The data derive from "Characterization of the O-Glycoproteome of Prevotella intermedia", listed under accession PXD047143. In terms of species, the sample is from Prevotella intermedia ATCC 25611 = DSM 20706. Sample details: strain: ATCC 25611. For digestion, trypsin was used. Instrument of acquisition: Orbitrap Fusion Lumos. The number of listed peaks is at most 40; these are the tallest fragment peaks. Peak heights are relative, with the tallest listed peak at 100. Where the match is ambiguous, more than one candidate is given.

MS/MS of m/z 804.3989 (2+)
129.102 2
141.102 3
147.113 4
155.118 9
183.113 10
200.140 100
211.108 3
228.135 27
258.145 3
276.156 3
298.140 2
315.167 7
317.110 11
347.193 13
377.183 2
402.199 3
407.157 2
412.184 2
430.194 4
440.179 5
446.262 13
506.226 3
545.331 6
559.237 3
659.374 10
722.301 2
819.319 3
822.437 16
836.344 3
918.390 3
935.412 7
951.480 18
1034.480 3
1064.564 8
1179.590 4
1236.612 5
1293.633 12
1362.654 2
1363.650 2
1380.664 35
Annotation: 147.113: y1, 276.156: y2, 347.193: y3, 446.262: y4, 545.331: y5, 659.374: y6, 822.437: y7, 951.480: y8, 1064.564: y9, 1179.590: y10, 1236.612: y11, 1293.633: y12, 1380.664: y13, 228.135: b2, 315.167: b3, 129.102: y1-H2O, 258.145: y2-H2O, 1362.654: y13-H2O, 1363.650: y13-NH3, 211.108: b2-NH3, 298.140: b3-NH3, 412.184: b5-NH3, 200.140: a2, 317.110: SGGD internal, 377.183: YNV internal, 407.157: EYN internal, 506.226: EYNV internal
Peptide: NISGGDIEYNVVAEK, probability 0.99
PTMs: none | Formula: C69H110N18O26 | Intensity explained: 85% | Cleavages seen: 13 of 14 | Measured neutral mass: 1606.783 Da